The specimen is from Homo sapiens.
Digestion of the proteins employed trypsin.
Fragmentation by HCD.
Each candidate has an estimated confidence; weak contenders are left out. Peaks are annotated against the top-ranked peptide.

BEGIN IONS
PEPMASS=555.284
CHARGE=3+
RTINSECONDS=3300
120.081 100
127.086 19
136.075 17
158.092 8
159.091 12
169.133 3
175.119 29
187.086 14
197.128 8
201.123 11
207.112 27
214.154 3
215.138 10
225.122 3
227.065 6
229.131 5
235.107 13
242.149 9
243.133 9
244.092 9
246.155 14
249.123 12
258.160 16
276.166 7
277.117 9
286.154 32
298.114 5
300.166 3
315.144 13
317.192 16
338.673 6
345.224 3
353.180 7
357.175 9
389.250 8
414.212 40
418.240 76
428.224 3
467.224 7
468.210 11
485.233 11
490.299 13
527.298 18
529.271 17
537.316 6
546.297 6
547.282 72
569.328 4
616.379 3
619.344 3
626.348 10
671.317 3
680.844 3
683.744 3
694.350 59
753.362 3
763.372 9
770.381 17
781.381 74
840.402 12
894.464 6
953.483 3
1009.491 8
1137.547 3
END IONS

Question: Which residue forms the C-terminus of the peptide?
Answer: That is arginine (R).

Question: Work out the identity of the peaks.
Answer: {"imm. F": 120.081, "y4+": 418.240, "y7+": 781.381, "y5+": 547.282, "y6+": 694.350, "b3+": 414.212, "b2+": 286.154, "y1+": 175.119, "internal SF-CO": 207.112, "b4+": 527.298, "b6+": 770.381, "y5-H2O+": 529.271, "y3+": 317.192, "a2+": 258.160, "y2+": 246.155, "internal WQ": 315.144, "internal SF": 235.107, "internal FQ[Deamidated]-CO": 249.123, "imm. W": 159.091, "internal QLQD": 485.233, "internal LS": 201.123, "internal QD": 244.092, "internal FQ[Deamidated]": 277.117, "internal LQD": 357.175, "internal QL": 242.149, "y7-H2O+": 763.372, "y1-NH3+": 158.092, "y9+": 1009.491, "y8+": 894.464, "y6-H2O++": 338.673, "y2-NH3+": 229.131, "internal QL-CO": 214.154, "y3-NH3+": 300.166, "y12-H2O++": 680.844, "y10+": 1137.547}

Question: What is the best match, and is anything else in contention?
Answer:
- VWQLQDLSFQ[Deamidated]TAAR, very strong

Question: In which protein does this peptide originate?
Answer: UDP-glucose:glycoprotein glucosyltransferase 1 (UGGT1, Q9NYU2), residues 320 to 333.

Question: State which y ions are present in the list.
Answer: y1, y2, y3, y4, y5, y6, y7, y8, y9 and y10.

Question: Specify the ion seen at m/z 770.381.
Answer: Ion: b6+. m/z: 770.381. Corresponds to the first 6 residues (VWQLQD), charge 1+.